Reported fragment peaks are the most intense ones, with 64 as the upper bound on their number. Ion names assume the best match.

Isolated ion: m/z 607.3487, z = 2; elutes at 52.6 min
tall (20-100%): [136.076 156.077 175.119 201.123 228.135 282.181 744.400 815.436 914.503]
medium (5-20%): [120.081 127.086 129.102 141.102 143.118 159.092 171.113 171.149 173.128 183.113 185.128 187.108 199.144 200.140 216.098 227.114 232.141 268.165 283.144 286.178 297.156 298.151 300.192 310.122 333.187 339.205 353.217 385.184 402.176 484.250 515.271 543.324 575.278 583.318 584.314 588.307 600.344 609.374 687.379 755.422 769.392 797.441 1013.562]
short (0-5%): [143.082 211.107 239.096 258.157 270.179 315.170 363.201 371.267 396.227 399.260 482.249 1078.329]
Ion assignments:
internal VA-CO	143.12
internal VA	171.11
internal VV-CO	171.15
a(2)+	173.13
y(1)+	175.12
b(2)-H2O+	183.11
internal SV	187.11
internal VV	199.14
b(2)+	201.12
internal AGS	216.10
internal VAG	228.14
y(2)+	232.14
internal GPL	268.17
internal VVA	270.18
b(3)-H2O+	282.18
internal SVV	286.18
b(3)+	300.19
y(3)+	333.19
a(4)+	371.27
b(4)+	399.26
y(5)+	543.32
y(6)-NH3+	583.32
y(6)+	600.34
y(7)+	687.38
y(8)+	744.40
y(9)+	815.44
y(10)+	914.50
Call: LSVVAGSGPLTGR
Reliability: secure
Modifications: none | Calculated monoisotopic mass: 1212.6826 Da | Error: +0.2 ppm | Intensity explained: 65% | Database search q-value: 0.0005 | Stretches of unproven order: L1-S2, P9-L10

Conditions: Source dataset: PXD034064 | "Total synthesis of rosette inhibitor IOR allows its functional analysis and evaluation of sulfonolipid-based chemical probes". Peptides were produced with trypsin as the protease.